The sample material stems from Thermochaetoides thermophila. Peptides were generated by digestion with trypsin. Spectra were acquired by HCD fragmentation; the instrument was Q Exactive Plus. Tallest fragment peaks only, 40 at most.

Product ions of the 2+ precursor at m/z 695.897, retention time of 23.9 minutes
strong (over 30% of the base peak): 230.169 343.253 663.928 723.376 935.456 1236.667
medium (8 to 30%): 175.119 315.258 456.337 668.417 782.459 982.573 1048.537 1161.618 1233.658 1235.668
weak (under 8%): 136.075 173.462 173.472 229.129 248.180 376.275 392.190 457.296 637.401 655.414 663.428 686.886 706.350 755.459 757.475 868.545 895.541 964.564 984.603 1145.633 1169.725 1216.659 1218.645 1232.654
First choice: [+229.1629]-ILPDNLSYAR, very strong, 99%
Modifications: a TMT 6/10/11-plex tag on the N-terminus | Theoretical neutral mass: 1389.7819 Da | Matched intensity: 54% | Bonds covered: 8 of 9 | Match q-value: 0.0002 | Source protein: Nucleolar protein 58 (CTHT_0006520, G0RYF6) | Position in protein: 200-209 | Protein's organism: Chaetomium thermophilum
Fragment annotation: 136.075 [imm. Y]; 175.119 [y1]; 229.129 [y2-17]; 230.169 [intact tag]; 315.258 [a1]; 343.253 [b1]; 392.190 [y3-17]; 456.337 [b2]; 668.417 [b4]; 686.886 [parent-18^2+]; 706.350 [y6-17]; 723.376 [y6]; 782.459 [b5]; 895.541 [b6]; 935.456 [y8]; 964.564 [b7-18]; 982.573 [b7]; 1048.537 [y9]; 1145.633 [b8]